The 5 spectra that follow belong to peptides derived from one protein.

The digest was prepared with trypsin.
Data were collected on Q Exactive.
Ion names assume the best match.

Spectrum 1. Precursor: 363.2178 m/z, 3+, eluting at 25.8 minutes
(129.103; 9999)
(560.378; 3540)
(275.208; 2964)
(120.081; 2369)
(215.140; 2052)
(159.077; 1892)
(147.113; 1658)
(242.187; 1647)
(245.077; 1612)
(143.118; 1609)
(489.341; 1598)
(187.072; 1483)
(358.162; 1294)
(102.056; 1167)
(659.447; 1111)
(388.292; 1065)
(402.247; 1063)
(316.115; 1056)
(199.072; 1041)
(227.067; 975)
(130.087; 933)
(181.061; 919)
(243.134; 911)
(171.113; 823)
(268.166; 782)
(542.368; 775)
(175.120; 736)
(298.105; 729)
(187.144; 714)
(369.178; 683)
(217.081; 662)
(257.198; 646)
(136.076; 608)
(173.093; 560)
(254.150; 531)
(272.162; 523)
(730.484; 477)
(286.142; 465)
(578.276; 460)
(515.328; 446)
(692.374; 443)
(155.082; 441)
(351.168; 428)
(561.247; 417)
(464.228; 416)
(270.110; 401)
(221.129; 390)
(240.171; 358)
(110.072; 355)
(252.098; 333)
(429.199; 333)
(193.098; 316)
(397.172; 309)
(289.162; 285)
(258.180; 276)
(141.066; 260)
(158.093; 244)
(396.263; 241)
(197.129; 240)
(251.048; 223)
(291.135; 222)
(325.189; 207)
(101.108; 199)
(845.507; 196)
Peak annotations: 101.108 (imm(K)), 102.056 (imm(E)), 129.103 (y1-H2O), 130.087 (y1-NH3), 147.113 (y1), 215.140 (a2), 243.134 (b2), 254.150 (internal-VAT-H2O), 257.198 (y2-H2O), 258.180 (y2-NH3), 272.162 (internal-VAT), 275.208 (y2), 286.142 (internal-DAV), 298.105 (internal-EDA-H2O), 316.115 (internal-EDA), 358.162 (b3), 388.292 (y3), 429.199 (b4), 489.341 (y4), 542.368 (y5-H2O), 560.378 (y5), 659.447 (y6), 730.484 (y7), 845.507 (y8)
Ranking: {"IEDAVATLKK": "99%"}

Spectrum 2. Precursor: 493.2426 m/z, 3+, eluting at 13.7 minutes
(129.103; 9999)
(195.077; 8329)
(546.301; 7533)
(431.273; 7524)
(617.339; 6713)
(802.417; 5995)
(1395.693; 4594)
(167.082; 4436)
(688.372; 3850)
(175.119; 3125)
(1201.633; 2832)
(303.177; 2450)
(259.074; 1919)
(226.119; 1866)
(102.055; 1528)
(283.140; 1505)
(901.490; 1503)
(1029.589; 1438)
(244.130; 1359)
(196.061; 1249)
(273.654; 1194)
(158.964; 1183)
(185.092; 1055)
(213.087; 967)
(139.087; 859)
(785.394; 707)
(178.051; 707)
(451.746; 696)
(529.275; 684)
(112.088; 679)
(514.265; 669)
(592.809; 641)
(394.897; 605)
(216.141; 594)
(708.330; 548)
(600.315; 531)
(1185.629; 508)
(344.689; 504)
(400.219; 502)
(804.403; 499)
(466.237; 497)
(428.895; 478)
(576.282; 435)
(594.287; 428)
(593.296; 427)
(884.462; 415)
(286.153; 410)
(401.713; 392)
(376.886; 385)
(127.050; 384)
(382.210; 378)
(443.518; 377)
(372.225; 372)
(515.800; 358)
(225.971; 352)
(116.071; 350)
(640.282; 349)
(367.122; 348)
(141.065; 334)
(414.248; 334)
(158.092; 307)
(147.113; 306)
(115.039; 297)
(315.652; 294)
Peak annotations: 102.055 (a1), 112.088 (imm(R-NH3)), 158.092 (y1-NH3), 175.119 (y1), 213.087 (b2-CH4SO), 216.141 (y3^2+), 244.130 (internal-DK), 259.074 (b2-H2O), 273.654 (y4^2+), 286.153 (y2-NH3), 303.177 (y2), 344.689 (y6^2+), 382.210 (y10^3+), 400.219 (internal-GDKV), 401.713 (y7^2+), 414.248 (y3-NH3), 431.273 (y3), 529.275 (y4-NH3), 546.301 (y4), 592.809 (y11-NH3^2+), 600.315 (y5-NH3), 617.339 (y5), 688.372 (y6), 785.394 (y7-NH3), 802.417 (y7), 884.462 (y8-NH3), 901.490 (y8), 1029.589 (y9), 1201.633 (y11)
Ranking: {"EM[+15.9949]GDKVNAADKQR": "99%"}

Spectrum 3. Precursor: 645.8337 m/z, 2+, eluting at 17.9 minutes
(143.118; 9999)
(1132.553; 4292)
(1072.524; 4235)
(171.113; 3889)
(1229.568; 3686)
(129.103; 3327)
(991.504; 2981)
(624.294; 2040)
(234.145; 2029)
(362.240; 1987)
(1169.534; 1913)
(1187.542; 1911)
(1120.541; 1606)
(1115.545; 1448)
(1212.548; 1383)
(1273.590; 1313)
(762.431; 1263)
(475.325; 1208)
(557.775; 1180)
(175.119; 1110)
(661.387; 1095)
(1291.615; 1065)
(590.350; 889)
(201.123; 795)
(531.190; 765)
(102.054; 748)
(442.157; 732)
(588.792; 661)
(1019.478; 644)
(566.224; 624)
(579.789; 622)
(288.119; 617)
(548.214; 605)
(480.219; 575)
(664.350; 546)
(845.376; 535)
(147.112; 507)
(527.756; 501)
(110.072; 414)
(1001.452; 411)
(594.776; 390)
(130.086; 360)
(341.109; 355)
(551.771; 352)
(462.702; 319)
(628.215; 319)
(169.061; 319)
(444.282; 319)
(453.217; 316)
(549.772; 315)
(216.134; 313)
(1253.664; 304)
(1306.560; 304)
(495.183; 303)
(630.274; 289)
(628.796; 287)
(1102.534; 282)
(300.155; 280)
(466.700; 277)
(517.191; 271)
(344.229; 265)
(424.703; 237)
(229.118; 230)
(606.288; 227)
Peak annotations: 102.054 (imm(E)), 129.103 (y1-H2O), 130.086 (y1-NH3), 143.118 (a2), 147.112 (y1), 171.113 (b2), 201.123 (internal-VE-CO), 216.134 (y2-H2O), 229.118 (internal-VE), 234.145 (y2), 288.119 (internal-DTA), 300.155 (b3), 344.229 (y3-H2O), 362.240 (y3), 475.325 (y4), 551.771 (y11-H2O^2+), 590.350 (y5), 630.274 (b7), 661.387 (y6), 762.431 (y7), 991.504 (y10), 1102.534 (y11-H2O), 1120.541 (y11)
Ranking: {"AVEGGDTADIKSK": "99%"}

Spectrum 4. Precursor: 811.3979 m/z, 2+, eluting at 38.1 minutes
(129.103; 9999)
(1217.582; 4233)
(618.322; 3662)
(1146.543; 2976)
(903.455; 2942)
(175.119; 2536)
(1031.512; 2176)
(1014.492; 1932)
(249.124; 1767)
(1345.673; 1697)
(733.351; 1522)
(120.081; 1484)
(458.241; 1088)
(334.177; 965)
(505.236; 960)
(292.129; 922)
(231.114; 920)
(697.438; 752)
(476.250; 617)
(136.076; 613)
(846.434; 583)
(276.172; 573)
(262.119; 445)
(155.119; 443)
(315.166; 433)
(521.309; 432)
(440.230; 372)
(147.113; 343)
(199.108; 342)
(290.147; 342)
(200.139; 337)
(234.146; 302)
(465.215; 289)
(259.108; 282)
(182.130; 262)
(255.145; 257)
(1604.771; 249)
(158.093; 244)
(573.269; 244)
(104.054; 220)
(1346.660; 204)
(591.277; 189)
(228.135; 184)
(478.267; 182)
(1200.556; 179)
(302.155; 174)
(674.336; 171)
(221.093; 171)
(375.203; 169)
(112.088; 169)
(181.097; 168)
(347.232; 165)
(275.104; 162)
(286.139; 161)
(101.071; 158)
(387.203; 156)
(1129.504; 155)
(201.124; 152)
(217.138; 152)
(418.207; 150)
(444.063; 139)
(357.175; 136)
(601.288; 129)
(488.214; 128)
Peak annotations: 101.071 (imm(Q)), 112.088 (imm(R-NH3)), 120.081 (imm(F)), 158.093 (y1-NH3), 175.119 (y1), 200.139 (internal-KA), 201.124 (internal-LS), 249.124 (a2), 259.108 (b2-H2O), 276.172 (internal-FK), 286.139 (internal-GID), 290.147 (y2), 315.166 (internal-KAD), 387.203 (b3-H2O), 418.207 (y3), 458.241 (b4-H2O), 476.250 (b4), 488.214 (y4-NH3), 505.236 (y4), 573.269 (b5-H2O), 591.277 (b5), 618.322 (y5), 733.351 (y6), 846.434 (y7), 903.455 (y8), 1014.492 (y9-NH3), 1031.512 (y9), 1129.504 (y10-NH3), 1146.543 (y10), 1200.556 (y11-NH3), 1217.582 (y11), 1345.673 (y12)
Ranking: {"EFKADQGIDLSQDR": "99%"}

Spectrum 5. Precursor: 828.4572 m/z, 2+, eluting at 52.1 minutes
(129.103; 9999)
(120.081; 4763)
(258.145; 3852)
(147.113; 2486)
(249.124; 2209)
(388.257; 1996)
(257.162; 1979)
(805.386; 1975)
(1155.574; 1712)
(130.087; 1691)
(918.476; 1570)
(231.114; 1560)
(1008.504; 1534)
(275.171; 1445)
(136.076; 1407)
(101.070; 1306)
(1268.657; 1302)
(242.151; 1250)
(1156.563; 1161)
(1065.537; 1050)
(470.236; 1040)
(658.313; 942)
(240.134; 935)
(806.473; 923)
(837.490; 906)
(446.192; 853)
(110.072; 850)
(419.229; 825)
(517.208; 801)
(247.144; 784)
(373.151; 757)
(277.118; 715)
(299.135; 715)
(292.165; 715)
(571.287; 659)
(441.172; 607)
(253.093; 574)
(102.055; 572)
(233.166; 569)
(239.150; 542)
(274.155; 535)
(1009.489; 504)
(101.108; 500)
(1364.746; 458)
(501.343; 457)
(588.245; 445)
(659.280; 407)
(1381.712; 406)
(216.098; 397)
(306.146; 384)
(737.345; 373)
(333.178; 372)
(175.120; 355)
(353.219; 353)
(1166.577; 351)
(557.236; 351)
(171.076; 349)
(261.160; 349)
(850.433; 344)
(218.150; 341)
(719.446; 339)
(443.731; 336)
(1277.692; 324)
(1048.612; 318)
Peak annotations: 101.070 (imm(Q)), 101.108 (a1), 102.055 (imm(E)), 120.081 (imm(F)), 129.103 (y1-H2O), 130.087 (y1-NH3), 136.076 (imm(Y)), 147.113 (y1), 257.162 (y2-H2O), 258.145 (y2-NH3), 274.155 (b2-H2O), 275.171 (y2), 292.165 (b2), 306.146 (internal-SAF), 388.257 (y3), 419.229 (internal-ISAF), 446.192 (internal-STQE), 501.343 (y4), 719.446 (y6), 737.345 (b6), 806.473 (y7), 850.433 (b7), 1008.504 (b9), 1048.612 (y9), 1155.574 (b10), 1268.657 (b11), 1277.692 (y11), 1364.746 (y12), 1381.712 (b12)
Ranking: {"KYSTQEISAFILQK": "99%"}
Likely also present: EFNTTFIFSTHDAK (2+, m/z 829.40): 218.150 (y2), 277.118 (b2), 333.178 (y3), 470.236 (y4), 571.287 (y5), 658.313 (y6), 805.386 (y7), 918.476 (y8), 1065.537 (y9)

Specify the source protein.
Chaperone protein DnaK (dnaK, A0AA87TFF2, Treponema medium).

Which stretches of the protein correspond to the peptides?
KYSTQEISAFILQK (105-118), EFKADQGIDLSQDR (236-249), EMGDKVNAADKQR (545-557), IEDAVATLKK (558-567), AVEGGDTADIKSK (568-580).

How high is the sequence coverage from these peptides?
They account for 64 of the protein's 640 residues (10%).